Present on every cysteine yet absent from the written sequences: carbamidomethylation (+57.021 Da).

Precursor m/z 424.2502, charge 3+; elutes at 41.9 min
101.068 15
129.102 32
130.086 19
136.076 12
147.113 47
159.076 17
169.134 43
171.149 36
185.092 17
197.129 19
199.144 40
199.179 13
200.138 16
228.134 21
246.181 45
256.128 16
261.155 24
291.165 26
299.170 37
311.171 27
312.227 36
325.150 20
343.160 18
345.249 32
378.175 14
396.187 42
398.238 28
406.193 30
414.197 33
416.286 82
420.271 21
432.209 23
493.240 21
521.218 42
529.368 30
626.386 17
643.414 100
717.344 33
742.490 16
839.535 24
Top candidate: ASTTAPVNIAVVK
Conf.: 99%
Other candidates: -
Theoretical neutral mass: 1269.7293 Da | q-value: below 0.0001 | Protein: Diphosphomevalonate decarboxylase (SMACR_03607, A0A8S8ZZ78) | Position in protein: 9-21 | Stretches of unproven order: A1-S2, T3-A5, P6-V7
Explained peaks:
ion	m/z
y1	147.113
y2	246.181
y3	345.249
y4	416.286
y5	529.368
y6	643.414
y8	839.535
y8^2	420.271
b2	159.076
b5	432.209
y1-18	129.102
y1-17	130.086
y6-17	626.386
b4-18	343.160
b5-18	414.197
internal PV-28	169.134
internal VV-28	171.149
internal PV	197.129
internal VV	199.144
internal NI-28	200.138
internal NI	228.134
internal NIA	299.170
internal PVN	311.171
internal VNIA	398.238

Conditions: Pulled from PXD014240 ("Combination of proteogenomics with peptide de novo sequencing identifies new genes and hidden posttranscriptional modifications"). The sample was prepared from Sordaria macrospora. The sample: strain: R19027 (wild type); genotype: wild type; genome: PRJNA391581; material: mycelium; time: 7 days; medium: BMM liquid medium; method: trypsin digestion, pH 8. Peptides were produced with trypsin as the protease.